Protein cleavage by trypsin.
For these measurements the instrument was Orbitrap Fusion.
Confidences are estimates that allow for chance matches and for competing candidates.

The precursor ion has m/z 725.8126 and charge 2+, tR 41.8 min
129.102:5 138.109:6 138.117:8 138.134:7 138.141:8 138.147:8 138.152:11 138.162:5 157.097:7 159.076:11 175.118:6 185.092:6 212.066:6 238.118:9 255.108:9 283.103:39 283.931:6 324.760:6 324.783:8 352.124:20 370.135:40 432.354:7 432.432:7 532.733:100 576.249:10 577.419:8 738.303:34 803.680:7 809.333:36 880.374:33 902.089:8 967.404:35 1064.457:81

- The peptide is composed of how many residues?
  It has 15 residues.

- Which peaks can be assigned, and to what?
  int. GV-CO at 129.10, int. GV at 157.10, int. AS at 159.08, y1 at 175.12, int. SP at 185.09, b3-NH3 at 212.07, b4-NH3 at 283.10, b5-NH3 at 370.14, y10 2+ at 532.73, y11 2+ at 576.25, y6 at 738.30, y7 at 809.33, y8 at 880.37, y9 at 967.40, y10 at 1064.46

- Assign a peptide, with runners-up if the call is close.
  GNGASPSAAC[+57.0215]C[+57.0215]SGVR - 99%

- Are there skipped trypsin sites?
  Missed sites: 0.

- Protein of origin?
  Non-specific lipid-transfer protein (LOC123177917, A0A3B6FF82), residues 80 to 94 (not unique: other genes encoding it, 7).

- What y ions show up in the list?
  y1, y6, y7, y8, y9, y10 and y11.

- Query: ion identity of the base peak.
  The peak at m/z 532.733 is y10 2+: the last 10 residues (PSAACCSGVR), charge 2+.